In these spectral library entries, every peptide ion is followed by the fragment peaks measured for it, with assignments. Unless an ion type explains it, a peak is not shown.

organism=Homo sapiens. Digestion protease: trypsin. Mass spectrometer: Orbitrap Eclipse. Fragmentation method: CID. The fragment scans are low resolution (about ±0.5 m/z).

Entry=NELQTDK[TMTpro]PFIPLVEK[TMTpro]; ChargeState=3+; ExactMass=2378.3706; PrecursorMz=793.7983
445.4: 157 = y5^2+ | 451.3: 102 = y1 | 567.4: 68 = b7^2+ | 580.4: 146 = y2 | 624.1: 171 = y8^2+
679.5: 100 = y3 | 689.5: 101 = b9^2+ | 737.2: 338 = b10-H2O^2+ | 746.1: 1000 = b10^2+ | 851.1: 72 = b12^2+
889.6: 735 = y5 | 890.6: 267 = y5 iso1 | 900.8: 167 = b13^2+ | 948.4: 76 = y11^2+ | 965.2: 79 = b14^2+
1133.6: 112 = b7 | 1246.7: 105 = y8 | 1490.9: 79 = b10
Match probability: 98%